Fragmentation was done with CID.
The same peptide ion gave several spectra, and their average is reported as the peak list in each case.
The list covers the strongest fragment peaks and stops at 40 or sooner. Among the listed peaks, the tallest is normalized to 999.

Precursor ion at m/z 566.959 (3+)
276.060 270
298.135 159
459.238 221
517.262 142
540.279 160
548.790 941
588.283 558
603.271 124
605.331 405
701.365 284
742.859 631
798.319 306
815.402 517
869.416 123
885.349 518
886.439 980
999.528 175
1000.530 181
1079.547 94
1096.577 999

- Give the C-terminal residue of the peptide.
  Arginine, written R.

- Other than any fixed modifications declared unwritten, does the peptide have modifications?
  Yes. Reportable: deamidation on N3 and carbamidomethylation on C4.

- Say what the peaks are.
  459.238,y3
588.283,y4
701.365,y5
815.402,y6
886.439,y7
999.528,y8
1096.577,y9
548.790,y9²⁺
605.331,y10²⁺
742.859,y12²⁺
603.271,b5
869.416,y7-NH3
1079.547,y9-NH3
540.279,y9-NH3²⁺
276.060,internal N(deam)C(cam)
1000.530,y8+i

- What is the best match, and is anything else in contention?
    TLN(deam)C(cam)LPIANIEHFR | almost certain, 99%

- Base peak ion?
  The peak at m/z 1096.577 belongs to y9, i.e. the last 9 residues (PIANIEHFR), charge 1+.

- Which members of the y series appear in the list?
  y3, y4, y5, y6, y7, y8, y9, y10 and y12.